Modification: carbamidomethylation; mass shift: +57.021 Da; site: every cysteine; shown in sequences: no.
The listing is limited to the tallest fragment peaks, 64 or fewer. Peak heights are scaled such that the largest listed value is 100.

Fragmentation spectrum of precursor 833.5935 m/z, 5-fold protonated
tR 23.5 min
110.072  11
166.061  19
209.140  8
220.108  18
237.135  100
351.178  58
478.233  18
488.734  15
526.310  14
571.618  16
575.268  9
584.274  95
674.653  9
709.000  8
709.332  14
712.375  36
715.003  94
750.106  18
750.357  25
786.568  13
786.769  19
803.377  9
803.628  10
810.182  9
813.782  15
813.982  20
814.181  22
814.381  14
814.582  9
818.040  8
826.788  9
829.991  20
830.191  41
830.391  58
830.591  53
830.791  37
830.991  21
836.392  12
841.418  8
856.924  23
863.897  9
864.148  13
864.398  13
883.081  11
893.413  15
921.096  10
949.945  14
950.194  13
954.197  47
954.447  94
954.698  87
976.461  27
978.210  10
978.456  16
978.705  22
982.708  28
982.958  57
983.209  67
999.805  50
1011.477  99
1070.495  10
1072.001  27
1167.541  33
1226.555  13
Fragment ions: 110.072 is H immonium | 209.140 is a2 | 237.135 is b2 | 351.178 is b3 | 478.233 is y8²⁺ | 526.310 is y4 | 571.618 is b15³⁺ | 575.268 is y10-H2O²⁺ | 584.274 is y10²⁺ | 674.653 is b18³⁺ | 712.375 is y6 | 715.003 is y19³⁺ | 813.782 is y36⁵⁺ | 813.982 is y36⁵⁺ iso1 | 814.181 is y36⁵⁺ iso2 | 814.381 is y36⁵⁺ iso3 | 818.040 is y22³⁺ | 829.991 is p-H2O⁵⁺ | 830.191 is p-NH3⁵⁺ | 830.391 is p-NH3⁵⁺ iso1 | 830.591 is p-NH3⁵⁺ iso2 | 830.791 is p-NH3⁵⁺ iso3 | 841.418 is y7 | 856.924 is b15²⁺ | 999.805 is b27³⁺ | 1011.477 is b18²⁺ | 1070.495 is y9 | 1072.001 is y19²⁺ | 1167.541 is y10 | 1226.555 is y22²⁺
Candidates:
1. VHNPGHSHVHLPERN[Deamidated]GHDPGRGHQDLDPDNEGELRHT - very likely
Calculated monoisotopic mass: 4162.9203 Da; Bond coverage: 11 of 36; Protein match: Zinc transporter ZIP10 (SLC39A10, Q9ULF5); Protein's organism: Homo sapiens; Neutral mass: 4162.931 Da; Order taken from the database: P4-N15, G16-D18, P19-D27, G32-E33, L34-T37

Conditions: Taxonomy: Homo sapiens. The sample: strain: U2OS; material: cells; method: Q Exactive HF; fraction: F1. The spectra were recorded with HCD fragmentation.